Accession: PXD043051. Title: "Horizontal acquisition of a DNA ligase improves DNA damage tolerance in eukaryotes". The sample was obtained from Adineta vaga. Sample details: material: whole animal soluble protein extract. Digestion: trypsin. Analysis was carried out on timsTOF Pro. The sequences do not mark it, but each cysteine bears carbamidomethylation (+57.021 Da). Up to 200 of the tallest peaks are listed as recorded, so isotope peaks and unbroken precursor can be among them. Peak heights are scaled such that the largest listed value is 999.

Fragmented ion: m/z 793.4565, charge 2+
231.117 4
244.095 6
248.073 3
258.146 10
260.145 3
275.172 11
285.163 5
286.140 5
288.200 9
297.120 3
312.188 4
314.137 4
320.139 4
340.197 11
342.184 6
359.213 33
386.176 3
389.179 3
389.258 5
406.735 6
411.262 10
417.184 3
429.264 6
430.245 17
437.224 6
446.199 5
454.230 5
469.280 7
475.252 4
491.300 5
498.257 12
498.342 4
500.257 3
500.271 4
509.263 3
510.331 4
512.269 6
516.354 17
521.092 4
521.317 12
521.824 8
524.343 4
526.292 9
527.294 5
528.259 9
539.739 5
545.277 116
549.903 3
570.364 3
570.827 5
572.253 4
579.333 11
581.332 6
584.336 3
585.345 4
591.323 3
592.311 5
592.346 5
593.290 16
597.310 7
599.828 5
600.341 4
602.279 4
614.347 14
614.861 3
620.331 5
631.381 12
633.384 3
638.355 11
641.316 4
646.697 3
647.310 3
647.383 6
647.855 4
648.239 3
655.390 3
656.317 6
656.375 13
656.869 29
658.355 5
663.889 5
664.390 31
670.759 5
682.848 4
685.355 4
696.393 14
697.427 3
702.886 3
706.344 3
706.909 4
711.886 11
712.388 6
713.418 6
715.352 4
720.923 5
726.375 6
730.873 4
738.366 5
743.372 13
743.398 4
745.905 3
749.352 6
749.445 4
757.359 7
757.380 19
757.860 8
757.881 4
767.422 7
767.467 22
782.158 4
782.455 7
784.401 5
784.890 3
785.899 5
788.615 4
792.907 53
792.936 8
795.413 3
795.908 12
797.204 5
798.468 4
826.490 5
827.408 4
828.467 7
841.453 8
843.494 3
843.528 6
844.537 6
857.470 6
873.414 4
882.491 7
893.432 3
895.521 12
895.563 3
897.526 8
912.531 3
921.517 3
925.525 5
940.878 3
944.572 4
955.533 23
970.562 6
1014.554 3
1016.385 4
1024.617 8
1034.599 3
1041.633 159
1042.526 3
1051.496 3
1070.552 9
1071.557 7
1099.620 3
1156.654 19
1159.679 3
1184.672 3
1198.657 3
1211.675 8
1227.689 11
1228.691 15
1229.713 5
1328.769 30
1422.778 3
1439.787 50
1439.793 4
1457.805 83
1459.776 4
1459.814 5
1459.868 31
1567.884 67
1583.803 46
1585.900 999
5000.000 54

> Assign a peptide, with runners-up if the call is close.
KMVADPTLVDKLQK
Conf.: almost certain, 99%
Next best: none

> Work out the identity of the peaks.
258.146: y2-NH3
260.145: b2
275.172: y2
286.140: internal VAD
314.137: internal DPT
342.184: b3-NH3
359.213: b3
411.262: internal PTLV
430.245: b4
498.342: y4-H2O
516.354: y4
521.317: y9^2
528.259: b5-NH3
545.277: b5
591.323: b11-NH3^2
599.828: b11^2
614.347: y11^2
631.381: y5
647.855: b12-NH3^2
656.375: b12^2
663.889: y12^2
711.886: b13-NH3^2
712.388: b13-NH3^2 M+1
713.418: y6-NH3
743.372: b7
826.490: y7-NH3
843.528: y7
844.537: y7 M+1
944.572: y8
955.533: b9
1024.617: y9-NH3
1041.633: y9
1070.552: b10
1071.557: b10 M+1
1156.654: y10
1198.657: b11
1227.689: y11
1228.691: y11 M+1
1422.778: b13-NH3
1439.787: b13
1457.805: y13
1585.900: precursor

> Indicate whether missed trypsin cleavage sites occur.
The peptide has 2, after K1 and K11.